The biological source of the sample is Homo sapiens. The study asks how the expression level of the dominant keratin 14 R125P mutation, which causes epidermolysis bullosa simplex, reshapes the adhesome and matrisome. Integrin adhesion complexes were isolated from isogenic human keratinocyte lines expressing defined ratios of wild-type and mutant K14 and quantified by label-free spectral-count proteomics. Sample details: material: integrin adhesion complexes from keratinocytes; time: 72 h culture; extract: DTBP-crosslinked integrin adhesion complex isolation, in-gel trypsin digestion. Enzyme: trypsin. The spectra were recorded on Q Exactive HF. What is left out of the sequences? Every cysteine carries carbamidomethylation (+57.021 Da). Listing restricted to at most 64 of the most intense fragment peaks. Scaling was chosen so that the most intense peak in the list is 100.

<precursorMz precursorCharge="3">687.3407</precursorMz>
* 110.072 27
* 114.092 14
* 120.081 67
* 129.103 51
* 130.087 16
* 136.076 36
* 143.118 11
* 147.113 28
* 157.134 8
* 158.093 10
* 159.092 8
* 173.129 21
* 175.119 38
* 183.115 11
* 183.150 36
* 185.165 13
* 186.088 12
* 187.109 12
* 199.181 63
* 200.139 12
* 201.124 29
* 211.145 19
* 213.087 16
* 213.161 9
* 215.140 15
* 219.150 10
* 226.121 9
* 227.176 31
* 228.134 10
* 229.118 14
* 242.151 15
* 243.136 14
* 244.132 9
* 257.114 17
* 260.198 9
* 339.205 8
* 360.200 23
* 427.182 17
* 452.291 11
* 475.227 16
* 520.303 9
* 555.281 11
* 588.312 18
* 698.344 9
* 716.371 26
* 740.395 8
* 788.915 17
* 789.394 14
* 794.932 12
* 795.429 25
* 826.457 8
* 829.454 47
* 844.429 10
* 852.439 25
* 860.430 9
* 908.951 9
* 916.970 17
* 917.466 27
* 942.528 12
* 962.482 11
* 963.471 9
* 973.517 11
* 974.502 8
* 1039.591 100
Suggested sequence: [+42.0106]-VDINAPDVDVQGPDWHLK (confidence 0.40)
Fragment assignments:
* 110.072 27 = Imm-H
* 114.092 14 = a1
* 120.081 67 = n/a
* 129.103 51 = y1-H2O
* 130.087 16 = y1-NH3
* 136.076 36 = n/a
* 143.118 11 = n/a
* 147.113 28 = y1
* 157.134 8 = n/a
* 158.093 10 = n/a
* 159.092 8 = Imm-W
* 173.129 21 = n/a
* 175.119 38 = n/a
* 183.115 11 = n/a
* 183.150 36 = n/a
* 185.165 13 = n/a
* 186.088 12 = n/a
* 187.109 12 = n/a
* 199.181 63 = n/a
* 200.139 12 = n/a
* 201.124 29 = n/a
* 211.145 19 = n/a
* 213.087 16 = n/a
* 213.161 9 = n/a
* 215.140 15 = n/a
* 219.150 10 = n/a
* 226.121 9 = n/a
* 227.176 31 = n/a
* 228.134 10 = n/a
* 229.118 14 = a2
* 242.151 15 = n/a
* 243.136 14 = n/a
* 244.132 9 = n/a
* 257.114 17 = b2
* 260.198 9 = y2
* 339.205 8 = n/a
* 360.200 23 = n/a
* 427.182 17 = n/a
* 452.291 11 = n/a
* 475.227 16 = n/a
* 520.303 9 = n/a
* 555.281 11 = b5
* 588.312 18 = n/a
* 698.344 9 = n/a
* 716.371 26 = n/a
* 740.395 8 = n/a
* 788.915 17 = n/a
* 789.394 14 = n/a
* 794.932 12 = n/a
* 795.429 25 = n/a
* 826.457 8 = n/a
* 829.454 47 = n/a
* 844.429 10 = n/a
* 852.439 25 = y7
* 860.430 9 = n/a
* 908.951 9 = n/a
* 916.970 17 = n/a
* 917.466 27 = n/a
* 942.528 12 = n/a
* 962.482 11 = y8-H2O
* 963.471 9 = y8-NH3
* 973.517 11 = n/a
* 974.502 8 = n/a
* 1039.591 100 = n/a